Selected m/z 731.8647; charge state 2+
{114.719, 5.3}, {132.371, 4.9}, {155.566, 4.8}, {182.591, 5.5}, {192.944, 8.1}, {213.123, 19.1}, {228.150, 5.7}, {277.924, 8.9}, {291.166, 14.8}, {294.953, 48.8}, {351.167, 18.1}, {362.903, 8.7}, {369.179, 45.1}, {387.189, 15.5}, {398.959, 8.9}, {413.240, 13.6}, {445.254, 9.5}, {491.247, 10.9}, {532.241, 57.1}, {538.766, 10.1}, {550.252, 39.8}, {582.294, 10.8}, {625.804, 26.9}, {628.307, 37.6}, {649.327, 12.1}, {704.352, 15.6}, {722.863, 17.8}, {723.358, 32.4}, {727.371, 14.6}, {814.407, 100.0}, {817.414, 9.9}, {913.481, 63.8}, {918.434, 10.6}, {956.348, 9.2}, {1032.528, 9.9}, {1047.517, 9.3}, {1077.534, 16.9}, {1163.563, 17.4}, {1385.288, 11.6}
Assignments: 291.166 y3 +SGK; 491.247 y5 +AE; 628.307 y6 +H; 727.371 y7 +V; 814.407 y8 +S; 913.481 y9 +V; 538.766 y10²⁺ +Y; 387.189 b4; 550.252 b5 +Y; 649.327 b6 +V; 369.179 b4-H2O; 532.241 b5-H2O; 817.414 b8-H2O; 722.863 prec-H2O²⁺; 723.358 prec-NH3²⁺
Sequence: ALSN[+0.9840]YVSVHAESGK
How sure: 98%
Close rivals: none close
Modified residues: deamidation on N4 | Precursor error: +3.3 ppm | Bonds covered: 7 of 13 | Protein's organism: Homo sapiens

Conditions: Organism of origin: Homo sapiens. The peptides result from digestion with trypsin. The technique used to fragment the peptides was HCD.